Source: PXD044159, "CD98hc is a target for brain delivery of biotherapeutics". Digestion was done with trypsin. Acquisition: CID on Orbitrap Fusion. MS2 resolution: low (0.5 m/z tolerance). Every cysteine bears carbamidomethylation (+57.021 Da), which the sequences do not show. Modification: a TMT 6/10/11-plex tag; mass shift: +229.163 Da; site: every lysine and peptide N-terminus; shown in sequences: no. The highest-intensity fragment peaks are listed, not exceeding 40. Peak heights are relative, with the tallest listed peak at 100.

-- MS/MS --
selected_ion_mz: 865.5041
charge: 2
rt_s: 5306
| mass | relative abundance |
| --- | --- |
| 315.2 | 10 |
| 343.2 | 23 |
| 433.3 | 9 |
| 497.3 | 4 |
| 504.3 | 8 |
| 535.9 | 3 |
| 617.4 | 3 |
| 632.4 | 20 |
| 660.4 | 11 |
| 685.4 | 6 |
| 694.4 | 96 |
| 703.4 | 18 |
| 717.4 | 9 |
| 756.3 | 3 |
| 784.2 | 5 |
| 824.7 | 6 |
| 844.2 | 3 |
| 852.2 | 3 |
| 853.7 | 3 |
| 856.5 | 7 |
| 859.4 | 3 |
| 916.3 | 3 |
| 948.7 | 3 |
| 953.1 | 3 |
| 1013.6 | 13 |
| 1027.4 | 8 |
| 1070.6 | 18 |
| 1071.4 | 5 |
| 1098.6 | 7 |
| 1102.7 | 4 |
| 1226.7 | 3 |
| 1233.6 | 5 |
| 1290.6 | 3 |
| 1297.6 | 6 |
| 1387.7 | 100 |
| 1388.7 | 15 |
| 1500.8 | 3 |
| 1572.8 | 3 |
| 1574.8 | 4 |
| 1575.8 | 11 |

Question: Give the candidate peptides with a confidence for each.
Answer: LPGYGPGGVAGAAGK [confident]

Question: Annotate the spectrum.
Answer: y2 at 433.3 | y3 at 504.3 | y5 at 632.4 | y6 at 703.4 | y8 at 859.4 | y10 at 1013.6 | y11 at 1070.6 | y11++ at 535.9 | y12 at 1233.6 | y12++ at 617.4 | y13 at 1290.6 | y14 at 1387.7 | y14++ at 694.4 | b1 at 343.2 | b3 at 497.3 | b4 at 660.4 | b5 at 717.4 | b9 at 1027.4 | b10 at 1098.6 | b12 at 1226.7 | b13 at 1297.6 | y6-H2O at 685.4 | a1 at 315.2 | prec-H2O++ at 856.5 | y11 isotope at 1071.4 | y14 isotope at 1388.7

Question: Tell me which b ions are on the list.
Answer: b1, b3, b4, b5, b9, b10, b12 and b13.